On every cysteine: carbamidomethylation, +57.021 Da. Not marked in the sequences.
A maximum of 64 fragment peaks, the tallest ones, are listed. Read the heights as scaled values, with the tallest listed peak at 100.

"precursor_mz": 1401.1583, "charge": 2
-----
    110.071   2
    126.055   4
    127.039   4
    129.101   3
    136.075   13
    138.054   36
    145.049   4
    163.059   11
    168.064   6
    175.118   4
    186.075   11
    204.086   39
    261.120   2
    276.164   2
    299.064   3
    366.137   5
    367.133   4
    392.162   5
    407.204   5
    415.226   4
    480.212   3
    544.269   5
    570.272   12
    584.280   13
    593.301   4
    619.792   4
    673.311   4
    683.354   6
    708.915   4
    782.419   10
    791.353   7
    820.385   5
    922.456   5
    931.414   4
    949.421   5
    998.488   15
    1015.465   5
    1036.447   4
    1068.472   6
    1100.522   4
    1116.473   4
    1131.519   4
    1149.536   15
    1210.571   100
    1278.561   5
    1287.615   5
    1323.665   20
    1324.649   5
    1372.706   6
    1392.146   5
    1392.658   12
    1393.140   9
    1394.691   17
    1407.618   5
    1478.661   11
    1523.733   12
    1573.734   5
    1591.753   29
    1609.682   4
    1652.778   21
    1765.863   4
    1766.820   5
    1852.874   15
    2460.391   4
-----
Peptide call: GTKQEEFESIEEALPDTDVLYMTR
Probability: 99%
Other possibilities: none close
PTMs: none; Elemental formula: C121H189N29O45S; Calculated mass: 2800.3113 Da; Bond coverage: 18 of 23; Species: Homo sapiens; Observed mass: 2800.302 Da; Order not shown by the fragments: G1-Q4, P15-D16, T17-D18
Marked peaks: 136.075: imm. Y, 175.118: y1, 276.164: y2, 407.204: y3, 415.226: b4, 544.269: b5, 570.272: y4, 673.311: b6, 683.354: y5, 782.419: y6, 820.385: b7, 931.414: b8-H2O, 949.421: b8, 998.488: y8, 1036.447: b9, 1131.519: b10-H2O, 1149.536: b10, 1210.571: y10, 1278.561: b11, 1323.665: y11, 1392.146: prec-H2O^2, 1392.658: prec-NH3^2, 1394.691: y12, 1407.618: b12, 1478.661: b13, 1523.733: y13, 1573.734: b14-H2O, 1591.753: b14, 1652.778: y14, 1765.863: y15, 1852.874: y16

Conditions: Biological source: Homo sapiens. Cleaved with trypsin. Fragmentation method: HCD.